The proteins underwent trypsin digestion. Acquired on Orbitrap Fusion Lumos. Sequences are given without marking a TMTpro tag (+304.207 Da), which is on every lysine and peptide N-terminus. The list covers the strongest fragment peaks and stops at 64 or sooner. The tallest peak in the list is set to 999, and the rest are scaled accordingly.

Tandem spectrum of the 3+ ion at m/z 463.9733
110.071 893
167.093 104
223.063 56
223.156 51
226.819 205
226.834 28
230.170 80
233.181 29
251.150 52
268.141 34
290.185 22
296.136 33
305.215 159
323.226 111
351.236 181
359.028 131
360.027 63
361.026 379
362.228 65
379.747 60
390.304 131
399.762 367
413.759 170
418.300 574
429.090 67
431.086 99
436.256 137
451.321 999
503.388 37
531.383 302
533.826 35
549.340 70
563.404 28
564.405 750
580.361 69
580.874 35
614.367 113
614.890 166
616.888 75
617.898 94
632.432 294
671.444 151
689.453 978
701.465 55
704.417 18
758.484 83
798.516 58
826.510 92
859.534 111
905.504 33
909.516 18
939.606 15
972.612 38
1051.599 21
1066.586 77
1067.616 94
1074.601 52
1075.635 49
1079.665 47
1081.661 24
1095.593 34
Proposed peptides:
  LITGHLK, 0.99
Modifications: only the fixed ones
Mass error: -1.4 ppm
Intensity explained: 67%
Fragment assignments: y1 451.321, y2 564.405, y3 701.465, y3^2+ 351.236, y4 758.484, y4^2+ 379.747, y5 859.534, y6 972.612, b1 418.300, b2 531.383, b3 632.432, b4 689.453, b5 826.510, b5^2+ 413.759, b4-H2O 671.444, a1 390.304, a2 503.388, a5 798.516, internal-HL-CO 223.156, internal-HL 251.150, internal-TGH 296.136, imm(H) 110.071, tag ion 305.215